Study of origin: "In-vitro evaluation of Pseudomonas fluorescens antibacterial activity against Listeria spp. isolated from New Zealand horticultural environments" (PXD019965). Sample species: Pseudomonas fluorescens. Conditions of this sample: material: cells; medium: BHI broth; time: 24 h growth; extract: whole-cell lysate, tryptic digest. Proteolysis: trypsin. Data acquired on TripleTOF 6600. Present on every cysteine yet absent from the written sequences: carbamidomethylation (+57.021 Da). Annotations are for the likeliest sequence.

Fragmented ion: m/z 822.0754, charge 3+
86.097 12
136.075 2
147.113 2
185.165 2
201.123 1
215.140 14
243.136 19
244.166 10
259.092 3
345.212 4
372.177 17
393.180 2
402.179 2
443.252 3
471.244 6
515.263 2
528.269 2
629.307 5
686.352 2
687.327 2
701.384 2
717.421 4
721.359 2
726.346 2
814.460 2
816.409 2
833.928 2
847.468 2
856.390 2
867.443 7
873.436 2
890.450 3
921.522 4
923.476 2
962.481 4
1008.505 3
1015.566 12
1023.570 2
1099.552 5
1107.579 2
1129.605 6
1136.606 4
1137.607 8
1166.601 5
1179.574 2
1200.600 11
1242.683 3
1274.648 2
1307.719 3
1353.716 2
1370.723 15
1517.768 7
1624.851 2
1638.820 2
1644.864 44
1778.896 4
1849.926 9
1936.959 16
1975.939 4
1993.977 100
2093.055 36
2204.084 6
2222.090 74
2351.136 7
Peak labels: 147.113: y1, 244.166: y2, 345.212: y3, 847.468: y7, 962.481: y8, 1099.552: y9, 1200.600: y10, 1370.723: y12, 1517.768: y13, 1778.896: y15, 1849.926: y16, 1936.959: y17, 1993.977: y18, 2093.055: y19, 2222.090: y20, 2351.136: y21, 243.136: b2, 372.177: b3, 471.244: b4, 528.269: b5, 2204.084: y20-18, 215.140: a2, 443.252: a4, 816.409: parent-17(3+), 259.092: int. EE, 86.097: L/I immonium
Candidate peptides:
#1 IEEVGSANFFGITHDNQFITPK, confident
Mods: none
Monoisotopic mass: 2463.2070 Da
Measured neutral mass: 2463.204 Da
Stretches of unproven order: N8-F9, G11-I12, N16-I19
Probably mixed in: TAYGINTGFGLLASTR (2+, m/z 821.43): 393.180: b4, 717.421: y7, 921.522: y9, 1136.606: y11